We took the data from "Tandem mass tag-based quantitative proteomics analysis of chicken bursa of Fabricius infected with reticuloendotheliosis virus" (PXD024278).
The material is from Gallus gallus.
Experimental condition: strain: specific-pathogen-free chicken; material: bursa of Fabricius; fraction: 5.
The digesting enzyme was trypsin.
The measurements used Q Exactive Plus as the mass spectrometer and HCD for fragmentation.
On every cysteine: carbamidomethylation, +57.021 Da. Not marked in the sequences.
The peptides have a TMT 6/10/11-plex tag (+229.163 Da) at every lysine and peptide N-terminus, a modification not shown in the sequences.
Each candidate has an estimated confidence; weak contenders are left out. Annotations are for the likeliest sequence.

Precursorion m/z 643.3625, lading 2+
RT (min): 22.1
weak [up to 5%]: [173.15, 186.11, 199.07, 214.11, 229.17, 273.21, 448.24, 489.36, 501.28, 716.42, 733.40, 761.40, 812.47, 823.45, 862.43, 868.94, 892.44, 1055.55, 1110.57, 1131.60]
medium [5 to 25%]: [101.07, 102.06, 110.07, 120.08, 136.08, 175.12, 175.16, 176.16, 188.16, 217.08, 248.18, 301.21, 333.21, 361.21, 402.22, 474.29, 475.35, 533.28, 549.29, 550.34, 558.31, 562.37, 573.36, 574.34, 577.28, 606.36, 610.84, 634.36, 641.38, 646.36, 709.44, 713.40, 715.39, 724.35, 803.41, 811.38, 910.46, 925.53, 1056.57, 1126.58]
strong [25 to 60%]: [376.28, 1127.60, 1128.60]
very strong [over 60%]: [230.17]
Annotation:
- 102.06: imm(E)
- 120.08: imm(F)
- 230.17: tag ion
- 333.21: a1
- 361.21: b1
- 376.28: y1
- 448.24: b2
- 475.35: y2
- 549.29: a3
- 562.37: y3
- 577.28: b3
- 634.36: p-H2O^2
- 709.44: y4
- 724.35: b4
- 811.38: b5
- 892.44: b6-H2O
- 910.46: b6
- 925.53: y6
Likeliest peptide: MSEFSVK (99%)
Mods: only the fixed ones | Chemical formula: C52[13C]8H98N10[15N]2O16S | Calculated monoisotopic mass: 1284.7154 Da | Protein match: Inter-alpha-trypsin inhibitor heavy chain 5 (ITIH5, A0A8V0XQ82) | Residues: 41-47 | Taxon: Gallus gallus | Measured neutral mass: 1284.710 Da | Residues the ladder does not order: none
Probable co-eluting peptide: MLVYSSK/2 at m/z 643.38, with b2 474.29, y3 550.34, b3 573.36, y4 713.40, y5 812.47